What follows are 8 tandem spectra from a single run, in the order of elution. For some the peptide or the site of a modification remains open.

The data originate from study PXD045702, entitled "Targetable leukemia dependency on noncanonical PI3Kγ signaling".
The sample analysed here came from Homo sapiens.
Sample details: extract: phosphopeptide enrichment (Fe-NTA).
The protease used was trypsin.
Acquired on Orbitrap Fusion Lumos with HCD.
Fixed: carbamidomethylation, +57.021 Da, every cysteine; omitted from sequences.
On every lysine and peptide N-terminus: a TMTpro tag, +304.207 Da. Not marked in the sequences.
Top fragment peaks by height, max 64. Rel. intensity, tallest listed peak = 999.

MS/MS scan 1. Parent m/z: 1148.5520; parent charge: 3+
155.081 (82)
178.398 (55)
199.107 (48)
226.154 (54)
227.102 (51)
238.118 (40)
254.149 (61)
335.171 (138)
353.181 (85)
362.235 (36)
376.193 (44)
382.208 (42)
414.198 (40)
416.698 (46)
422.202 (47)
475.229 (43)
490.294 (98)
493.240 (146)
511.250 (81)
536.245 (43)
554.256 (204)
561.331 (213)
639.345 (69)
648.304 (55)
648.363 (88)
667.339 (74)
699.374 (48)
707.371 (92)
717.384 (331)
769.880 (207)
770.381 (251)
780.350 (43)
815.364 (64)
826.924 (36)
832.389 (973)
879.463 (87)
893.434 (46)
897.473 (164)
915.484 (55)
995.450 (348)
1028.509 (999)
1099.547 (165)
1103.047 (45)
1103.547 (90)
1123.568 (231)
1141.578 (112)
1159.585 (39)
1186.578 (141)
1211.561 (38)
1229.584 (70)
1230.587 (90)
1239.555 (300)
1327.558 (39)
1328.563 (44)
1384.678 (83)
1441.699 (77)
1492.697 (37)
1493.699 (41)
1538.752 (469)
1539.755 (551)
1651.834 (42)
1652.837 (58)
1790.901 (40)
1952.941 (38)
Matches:
#1 GQASS(+79.97)PTPEPGVGAGDLPGPTSAPVPSGSQSGGR [0.95]
Modified residues: phosphorylation on S5; Monoisotopic mass: 3442.6327 Da; Bonds covered: 17 of 33; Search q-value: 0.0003; Protein: Mediator of DNA damage checkpoint protein 1 (MDC1, Q14676); Observed mass: 3442.634 Da
Matched peaks: int(PG) at 155.081, int(PT) at 199.107, int(PE) at 227.102, int(PGV) at 254.149, int(PGPT) at 353.181, b1 at 362.235, y4 at 376.193, int(PGVGA) at 382.208, y9++ at 416.698, b2 at 490.294, int(PGPTSA) at 511.250, b3 at 561.331, y7 at 648.304, b4 at 648.363, b5-H3PO4 at 717.384, y17++ at 769.880, y17++ 13C at 770.381, b5 at 815.364, y9 at 832.389, b7-H3PO4 at 915.484, b7-H2O at 995.450, y11 at 1028.509, y12 at 1099.547, y25++ at 1103.047, y25++ 13C at 1103.547, b9-H3PO4 at 1141.578, y13 at 1186.578, a9 at 1211.561, b9 at 1239.555, y15 at 1384.678, y16 at 1441.699, b12 at 1492.697, b12 13C at 1493.699, y17 at 1538.752, y17 13C at 1539.755, y18 at 1651.834, y18 13C at 1652.837

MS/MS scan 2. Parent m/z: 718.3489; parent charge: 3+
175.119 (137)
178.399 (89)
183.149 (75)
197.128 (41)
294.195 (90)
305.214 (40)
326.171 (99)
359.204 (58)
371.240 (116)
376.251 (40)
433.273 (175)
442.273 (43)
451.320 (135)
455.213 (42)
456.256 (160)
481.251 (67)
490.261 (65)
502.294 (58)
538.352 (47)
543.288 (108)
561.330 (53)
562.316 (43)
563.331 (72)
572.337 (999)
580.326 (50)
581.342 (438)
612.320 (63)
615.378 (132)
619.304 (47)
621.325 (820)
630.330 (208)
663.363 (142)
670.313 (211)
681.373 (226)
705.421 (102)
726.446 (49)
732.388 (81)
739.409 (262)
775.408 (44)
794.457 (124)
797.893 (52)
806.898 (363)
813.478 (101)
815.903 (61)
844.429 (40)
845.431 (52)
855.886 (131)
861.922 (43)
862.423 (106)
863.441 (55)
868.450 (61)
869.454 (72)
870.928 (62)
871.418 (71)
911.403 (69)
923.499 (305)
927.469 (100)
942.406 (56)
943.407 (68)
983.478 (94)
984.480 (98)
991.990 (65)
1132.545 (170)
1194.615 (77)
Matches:
#1 AGS(+79.97)LCSPLDEPVSPPSR [0.98]
Modified residues: phosphorylation on S3; Monoisotopic mass: 2152.0196 Da; Bonds covered: 9 of 16; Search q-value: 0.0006; Protein: Phosphoinositide 3-kinase regulatory subunit 5 (PIK3R5, Q8WYR1); Observed mass: 2152.025 Da
Matched peaks: y1 at 175.119, whole tag at 305.214, y3 at 359.204, b1 at 376.251, b2 at 433.273, y4 at 456.256, b3-H3PO4 at 502.294, y5 at 543.288, b4-H3PO4 at 615.378, y7 at 739.409, b5-H3PO4 at 775.408, y8 at 868.450, b6-H2O at 942.406, y9 at 983.478, y9 13C at 984.480

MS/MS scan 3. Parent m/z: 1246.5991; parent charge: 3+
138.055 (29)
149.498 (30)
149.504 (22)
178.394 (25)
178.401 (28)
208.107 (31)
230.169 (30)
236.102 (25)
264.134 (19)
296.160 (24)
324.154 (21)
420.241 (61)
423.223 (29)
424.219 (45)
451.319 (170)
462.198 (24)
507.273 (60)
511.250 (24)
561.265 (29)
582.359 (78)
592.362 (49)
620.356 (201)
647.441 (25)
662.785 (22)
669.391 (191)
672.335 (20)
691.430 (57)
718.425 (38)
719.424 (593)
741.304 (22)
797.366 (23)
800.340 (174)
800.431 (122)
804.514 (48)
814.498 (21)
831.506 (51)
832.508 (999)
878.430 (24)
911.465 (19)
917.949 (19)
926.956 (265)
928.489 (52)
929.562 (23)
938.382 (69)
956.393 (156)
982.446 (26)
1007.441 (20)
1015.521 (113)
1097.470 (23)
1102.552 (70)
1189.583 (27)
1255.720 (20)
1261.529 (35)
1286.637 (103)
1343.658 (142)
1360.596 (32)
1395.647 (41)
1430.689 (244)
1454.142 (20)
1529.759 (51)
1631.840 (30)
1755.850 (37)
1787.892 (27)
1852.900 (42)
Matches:
#1 DSLVLPPTQSSSDSS(+79.97)PPEVSGPSSSQMSMK [0.70]
#2 DSLVLPPTQSSSDS(+79.97)SPPEVSGPSSSQMSMK [0.20]
The peaks do not settle the modification site.
Observed mass: 3736.775 Da
Matched peaks, assuming the first: int(PPT) at 296.160, int(PPE) at 324.154, b1 at 420.241, int(PPEV) at 423.223, int(PPTQ) at 424.219, y1 at 451.319, b2 at 507.273, int(PPTQS) at 511.250, y2 at 582.359, a3 at 592.362, b3 at 620.356, y3 at 669.391, y10++ at 672.335, a4 at 691.430, b4 at 719.424, y4 at 800.431, a5 at 804.514, b5-H2O at 814.498, b5 at 832.508, y14++ at 878.430, y5-NH3 at 911.465, y15-H2O++ at 917.949, y15++ at 926.956, y5 at 928.489, b6 at 929.562, y6 at 1015.521, y7 at 1102.552, y8 at 1189.583, b9 at 1255.720, y9 at 1286.637, y10 at 1343.658, y11 at 1430.689, y12 at 1529.759, b13 at 1631.840, y14 at 1755.850, b15-H3PO4 at 1787.892, y15 at 1852.900

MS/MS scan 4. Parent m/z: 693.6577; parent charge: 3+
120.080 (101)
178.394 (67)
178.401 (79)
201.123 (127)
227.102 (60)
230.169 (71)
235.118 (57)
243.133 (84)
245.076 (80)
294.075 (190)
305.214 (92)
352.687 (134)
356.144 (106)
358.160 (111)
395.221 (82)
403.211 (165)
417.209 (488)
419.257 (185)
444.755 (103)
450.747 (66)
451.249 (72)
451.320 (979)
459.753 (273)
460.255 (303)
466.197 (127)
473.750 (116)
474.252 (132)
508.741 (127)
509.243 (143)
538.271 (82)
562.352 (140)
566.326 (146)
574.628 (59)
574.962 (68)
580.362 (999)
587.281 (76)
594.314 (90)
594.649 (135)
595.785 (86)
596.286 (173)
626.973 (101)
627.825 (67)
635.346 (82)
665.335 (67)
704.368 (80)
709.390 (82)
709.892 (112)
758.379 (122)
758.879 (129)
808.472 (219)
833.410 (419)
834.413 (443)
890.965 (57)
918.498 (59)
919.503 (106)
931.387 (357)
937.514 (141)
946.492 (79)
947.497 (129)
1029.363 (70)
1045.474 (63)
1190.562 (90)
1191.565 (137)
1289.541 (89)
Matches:
#1 NFS(+79.97)S(+79.97)EIEDLEK [0.99]
Modified residues: phosphorylation on S3 and phosphorylation on S4; Monoisotopic mass: 2077.9507 Da; Bonds covered: 7 of 10; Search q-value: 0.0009; Protein: Mesoderm induction early response protein 3 (MIER3, Q7Z3K6); Observed mass: 2077.951 Da
Matched peaks: immonium F at 120.080, whole tag at 305.214, int(IED) at 358.160, b1 at 419.257, y1 at 451.320, y5-H2O++ at 460.255, y2-H2O at 562.352, b2 at 566.326, y2 at 580.362, b3-H3PO4 at 635.346, y4 at 808.472, y5-H2O at 919.503, b5-H3PO4 at 931.387, y5 at 937.514, b5 at 1029.363

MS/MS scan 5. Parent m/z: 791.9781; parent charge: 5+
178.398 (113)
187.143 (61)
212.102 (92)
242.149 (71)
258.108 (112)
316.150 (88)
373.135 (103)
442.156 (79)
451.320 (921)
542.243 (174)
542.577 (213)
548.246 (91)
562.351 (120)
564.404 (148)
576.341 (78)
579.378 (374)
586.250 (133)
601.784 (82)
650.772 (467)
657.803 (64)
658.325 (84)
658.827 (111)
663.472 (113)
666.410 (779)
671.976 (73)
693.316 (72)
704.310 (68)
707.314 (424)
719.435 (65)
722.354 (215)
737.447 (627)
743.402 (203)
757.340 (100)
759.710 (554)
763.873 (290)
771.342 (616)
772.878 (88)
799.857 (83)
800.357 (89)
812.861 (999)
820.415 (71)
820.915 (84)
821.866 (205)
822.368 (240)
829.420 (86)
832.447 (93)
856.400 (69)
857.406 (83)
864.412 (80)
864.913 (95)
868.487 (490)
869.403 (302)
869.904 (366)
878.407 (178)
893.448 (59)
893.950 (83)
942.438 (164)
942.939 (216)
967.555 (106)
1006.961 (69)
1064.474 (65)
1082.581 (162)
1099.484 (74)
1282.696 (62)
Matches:
#1 DRPSES(+79.97)DELQTIQEDSAATSESLDVMASQK [0.60]
#2 DRPS(+79.97)ESDELQTIQEDSAATSESLDVMASQK [0.40]
The peaks do not settle the modification site.
Protein: Myelin basic protein (MBP, P02686); Observed mass: 3954.854 Da
Matched peaks, assuming the first: int(LQ) at 242.149, int(QE) at 258.108, int(SLD) at 316.150, int(QED) at 373.135, y1 at 451.320, y2-NH3 at 562.351, b2 at 576.341, y2 at 579.378, b7++ at 586.250, b8-H3PO4++ at 601.784, b8++ at 650.772, b9-H3PO4++ at 658.325, b9-H3PO4++ 13C at 658.827, y3 at 666.410, b9++ at 707.314, y4-H2O at 719.435, b10-H3PO4++ at 722.354, y4 at 737.447, b4-NH3 at 743.402, b10++ at 771.342, b11-H3PO4++ at 772.878, b11-H2O++ at 812.861, b11++ at 821.866, b11++ 13C at 822.368, b12-H3PO4++ at 829.420, y5 at 868.487, b12-H2O++ at 869.403, b12-NH3++ at 869.904, b12++ at 878.407, b13-H3PO4++ at 893.448, b13-H3PO4++ 13C at 893.950, b13++ at 942.438, b13++ 13C at 942.939, y6 at 967.555, b14++ at 1006.961, b15++ at 1064.474, y7 at 1082.581, b16-NH3++ at 1099.484, y9 at 1282.696

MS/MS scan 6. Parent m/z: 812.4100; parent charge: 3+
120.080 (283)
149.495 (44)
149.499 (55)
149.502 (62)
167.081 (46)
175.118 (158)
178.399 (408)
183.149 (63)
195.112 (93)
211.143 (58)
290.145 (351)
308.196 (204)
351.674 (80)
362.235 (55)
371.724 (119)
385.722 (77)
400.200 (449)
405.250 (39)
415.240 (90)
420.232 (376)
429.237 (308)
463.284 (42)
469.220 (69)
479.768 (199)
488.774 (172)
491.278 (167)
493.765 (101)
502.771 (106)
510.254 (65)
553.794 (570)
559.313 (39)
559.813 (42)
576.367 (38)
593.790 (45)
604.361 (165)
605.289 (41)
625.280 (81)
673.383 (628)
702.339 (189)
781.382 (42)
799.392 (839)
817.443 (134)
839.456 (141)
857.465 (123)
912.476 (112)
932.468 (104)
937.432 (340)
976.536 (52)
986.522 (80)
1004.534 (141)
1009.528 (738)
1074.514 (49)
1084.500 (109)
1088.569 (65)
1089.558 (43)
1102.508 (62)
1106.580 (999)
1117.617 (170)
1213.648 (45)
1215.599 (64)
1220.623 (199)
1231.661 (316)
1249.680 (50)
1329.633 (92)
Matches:
#1 GELS(+79.97)PSFLNPPLPPSIDDR [0.99]
Modified residues: phosphorylation on S4; Monoisotopic mass: 2434.2106 Da; Bonds covered: 13 of 18; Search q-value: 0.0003; Protein: Microtubule-associated protein 1A (MAP1A, P78559); Observed mass: 2434.208 Da
Matched peaks: immonium F at 120.080, y1 at 175.118, int(PL-CO) at 183.149, int(PP) at 195.112, int(PL) at 211.143, y2 at 290.145, int(PPL) at 308.196, y6++ at 351.674, b1 at 362.235, y7++ at 400.200, int(PPLP) at 405.250, a2 at 463.284, b2 at 491.278, int(PPSID) at 510.254, y10++ at 553.794, a3 at 576.367, b3 at 604.361, y5 at 605.289, int(PPSIDD) at 625.280, b4-H3PO4 at 673.383, y6 at 702.339, y7-H2O at 781.382, y7 at 799.392, b6-H3PO4 at 857.465, y8 at 912.476, b6-H2O at 937.432, b7-H3PO4 at 1004.534, y9 at 1009.528, a7 at 1074.514, b7-H2O at 1084.500, y10-H2O at 1088.569, y10-NH3 at 1089.558, b7 at 1102.508, y10 at 1106.580, b8-H3PO4 at 1117.617, b8 at 1215.599, y11 at 1220.623, b9-H3PO4 at 1231.661, b9 at 1329.633

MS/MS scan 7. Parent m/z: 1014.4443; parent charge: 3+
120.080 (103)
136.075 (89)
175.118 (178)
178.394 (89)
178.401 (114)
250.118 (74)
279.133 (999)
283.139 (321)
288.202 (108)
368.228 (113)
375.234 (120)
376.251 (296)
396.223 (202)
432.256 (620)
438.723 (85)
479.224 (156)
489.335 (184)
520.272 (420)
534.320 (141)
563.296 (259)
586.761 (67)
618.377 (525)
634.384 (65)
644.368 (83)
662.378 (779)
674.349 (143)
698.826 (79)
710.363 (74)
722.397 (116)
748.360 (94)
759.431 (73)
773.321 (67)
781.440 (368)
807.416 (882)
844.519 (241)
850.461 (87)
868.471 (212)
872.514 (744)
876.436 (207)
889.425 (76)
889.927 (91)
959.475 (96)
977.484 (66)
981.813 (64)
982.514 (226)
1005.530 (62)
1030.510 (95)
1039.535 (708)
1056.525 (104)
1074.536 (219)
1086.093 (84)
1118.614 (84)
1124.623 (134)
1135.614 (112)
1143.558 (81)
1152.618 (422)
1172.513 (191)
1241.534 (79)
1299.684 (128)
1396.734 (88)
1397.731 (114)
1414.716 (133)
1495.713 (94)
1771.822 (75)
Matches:
#1 ALEYSNGIFDCQS(+79.97)PTS(+79.97)PFMGSLR [0.99]
Modified residues: phosphorylation on S13 and phosphorylation on S16; Monoisotopic mass: 3040.3074 Da; Bonds covered: 18 of 22; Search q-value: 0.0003; Protein: Liprin-beta-1 (PPFIBP1, Q86W92); Observed mass: 3040.311 Da
Matched peaks: immonium F at 120.080, immonium Y at 136.075, y1 at 175.118, y2 at 288.202, y3 at 375.234, b1 at 376.251, y4 at 432.256, y8-H3PO4++ at 438.723, b2 at 489.335, y5 at 563.296, y10++ at 586.761, b3 at 618.377, y6 at 710.363, b4 at 781.440, y7 at 807.416, b5-H2O at 850.461, b5 at 868.471, y8-H3PO4 at 876.436, y9-H3PO4 at 977.484, b6 at 982.514, b7 at 1039.535, y10-H3PO4 at 1074.536, a8 at 1124.623, b8 at 1152.618, y10 at 1172.513, y11-H3PO4 at 1241.534, b9 at 1299.684, b10 at 1414.716, b13-H3PO4 at 1771.822

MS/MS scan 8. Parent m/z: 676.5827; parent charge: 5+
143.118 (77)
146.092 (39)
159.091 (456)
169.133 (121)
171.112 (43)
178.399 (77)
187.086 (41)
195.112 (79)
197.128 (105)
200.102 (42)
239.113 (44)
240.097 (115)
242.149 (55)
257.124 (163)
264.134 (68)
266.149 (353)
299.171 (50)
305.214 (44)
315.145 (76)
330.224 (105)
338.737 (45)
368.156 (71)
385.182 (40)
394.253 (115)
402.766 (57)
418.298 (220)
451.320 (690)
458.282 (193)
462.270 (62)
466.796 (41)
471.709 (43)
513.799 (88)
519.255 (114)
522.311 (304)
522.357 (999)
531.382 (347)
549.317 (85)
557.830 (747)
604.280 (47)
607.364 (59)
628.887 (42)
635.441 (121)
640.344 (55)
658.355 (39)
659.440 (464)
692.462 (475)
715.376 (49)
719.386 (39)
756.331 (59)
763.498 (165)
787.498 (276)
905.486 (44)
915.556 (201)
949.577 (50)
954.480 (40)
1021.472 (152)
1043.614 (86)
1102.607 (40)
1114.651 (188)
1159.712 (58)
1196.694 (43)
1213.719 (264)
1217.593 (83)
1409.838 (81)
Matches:
#1 LLQQQQAVPVPPAPSS(+79.97)PPPLWAGLAK [0.75]
#2 LLQQQQAVPVPPAPS(+79.97)SPPPLWAGLAK [0.20]
The peaks do not settle the modification site.
Protein: GRB10-interacting GYF protein 1 (GIGYF1, O75420); Observed mass: 3377.877 Da
Matched peaks, assuming the first: int(AV-CO) at 143.118, immonium W at 159.091, int(VP-CO) at 169.133, int(AV) at 171.112, int(PP) at 195.112, int(VP) at 197.128, int(QA) at 200.102, int(LQ) at 242.149, int(QQ) at 257.124, int(PPA) at 266.149, int(QAV) at 299.171, whole tag at 305.214, int(WAG) at 315.145, int(QQQ) at 385.182, b1 at 418.298, y1 at 451.320, int(PVPPA) at 462.270, y2 at 522.357, b2 at 531.382, y9++ at 628.887, y3 at 635.441, b3 at 659.440, y4 at 692.462, y5 at 763.498, b4 at 787.498, b5 at 915.556, y6 at 949.577, b6 at 1043.614, b7 at 1114.651, y8 at 1159.712, b8-NH3 at 1196.694, b8 at 1213.719, b10 at 1409.838